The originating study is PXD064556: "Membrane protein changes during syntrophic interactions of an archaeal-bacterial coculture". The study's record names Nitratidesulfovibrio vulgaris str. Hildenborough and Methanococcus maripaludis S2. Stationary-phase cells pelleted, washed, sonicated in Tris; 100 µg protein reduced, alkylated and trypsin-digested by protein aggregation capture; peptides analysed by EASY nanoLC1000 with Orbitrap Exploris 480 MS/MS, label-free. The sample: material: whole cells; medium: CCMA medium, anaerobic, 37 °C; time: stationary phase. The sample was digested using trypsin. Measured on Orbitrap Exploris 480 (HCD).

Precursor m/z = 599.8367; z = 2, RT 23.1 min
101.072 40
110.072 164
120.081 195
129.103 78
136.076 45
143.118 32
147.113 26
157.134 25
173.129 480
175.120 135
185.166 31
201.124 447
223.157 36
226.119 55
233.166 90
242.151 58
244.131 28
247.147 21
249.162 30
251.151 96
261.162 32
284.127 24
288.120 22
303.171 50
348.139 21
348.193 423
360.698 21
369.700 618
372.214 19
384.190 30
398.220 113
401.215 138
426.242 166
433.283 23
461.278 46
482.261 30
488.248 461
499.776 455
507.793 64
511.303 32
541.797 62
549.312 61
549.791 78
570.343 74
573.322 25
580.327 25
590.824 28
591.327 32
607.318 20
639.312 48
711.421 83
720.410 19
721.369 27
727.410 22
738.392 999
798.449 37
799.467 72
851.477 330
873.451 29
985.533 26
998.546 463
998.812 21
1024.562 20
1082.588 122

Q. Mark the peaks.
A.
ion	m/z
y1 +R	175.12
y3 +PE	401.22
y4 +S	488.25
y6 +HL	738.39
y6++	369.70
y7 +I	851.48
y7++	426.24
y8 +F	998.55
y8++	499.78
y9++ +V	549.31
b2 +TV	201.12
b3 +F	348.19
b4 +I	461.28
b6 +HL	711.42
b7 +S	798.45
y3-NH3	384.19
y6-NH3	721.37
y6-H2O++	360.70
b5-H2O	580.33
a2	173.13
a4	433.28
precursor-H2O++	590.82
precursor-NH3++	591.33
int(IH-CO)	223.16
int(FI-CO)	233.17
int(VF)	247.15
int(IH)	251.15
int(FI)	261.16
int(FIH)	398.22
int(FIHL)	511.30
imm(H)	110.07
imm(F)	120.08

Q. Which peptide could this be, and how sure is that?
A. TVFIHLSPER (prob. 0.99)

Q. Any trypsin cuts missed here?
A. Zero missed sites.

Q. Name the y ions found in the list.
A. y1, y3, y4, y6, y7, y8 and y9.

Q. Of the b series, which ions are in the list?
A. b2, b3, b4, b6 and b7.